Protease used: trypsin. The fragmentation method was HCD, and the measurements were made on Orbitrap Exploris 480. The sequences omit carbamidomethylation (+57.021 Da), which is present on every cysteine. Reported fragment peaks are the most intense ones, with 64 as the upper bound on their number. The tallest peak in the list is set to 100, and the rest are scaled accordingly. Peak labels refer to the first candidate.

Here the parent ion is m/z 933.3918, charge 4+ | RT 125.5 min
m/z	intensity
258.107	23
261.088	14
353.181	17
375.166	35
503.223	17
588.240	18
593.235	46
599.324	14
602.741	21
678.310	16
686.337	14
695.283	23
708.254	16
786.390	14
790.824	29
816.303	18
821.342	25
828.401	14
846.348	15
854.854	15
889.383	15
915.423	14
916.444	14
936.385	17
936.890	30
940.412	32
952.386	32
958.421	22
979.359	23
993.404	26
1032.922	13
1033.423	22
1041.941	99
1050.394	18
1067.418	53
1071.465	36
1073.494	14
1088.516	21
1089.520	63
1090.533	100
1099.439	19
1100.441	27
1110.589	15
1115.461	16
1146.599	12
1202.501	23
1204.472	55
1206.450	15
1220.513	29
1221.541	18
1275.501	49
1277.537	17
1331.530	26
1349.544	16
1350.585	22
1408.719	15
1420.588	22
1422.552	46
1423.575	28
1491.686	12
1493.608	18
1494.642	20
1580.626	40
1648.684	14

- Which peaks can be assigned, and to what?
  1041.941: y17^2+
1204.472: y9
1067.418: y8
1275.501: y10
593.235: y4
1422.552: y11
1580.626: y13
1071.465: b10-H2O
375.166: PNY internal
952.386: y7
940.412: b9-H2O
936.890: y15^2+ M+1
790.824: y13^2+
1220.513: b11
993.404: y16^2+
1331.530: b12-H2O
821.342: y6
258.107: b3
1202.501: b11-H2O
1420.588: b13
1033.423: y17-NH3^2+
958.421: b9
602.741: y9^2+
1099.439: y18^2+
1050.394: y8-NH3
1493.608: y12
353.181: b4-H2O
936.385: y15^2+
503.223: PNYQ internal
1349.544: b12
708.254: y5
854.854: y14^2+
846.348: y14-NH3^2+
261.088: EM internal
1648.684: b15
1032.922: y17-H2O^2+

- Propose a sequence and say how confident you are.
  EAGLYASHEMMEALDPNYQSAFAHDMLDECER
Match confidence: 99%

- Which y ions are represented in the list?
  y4, y5, y6, y7, y8, y9, y10, y11, y12, y13, y14, y15, y16, y17 and y18.

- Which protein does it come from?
  Uncharacterized protein (Rmet_4179, Q1LFN0), residues 83 to 114.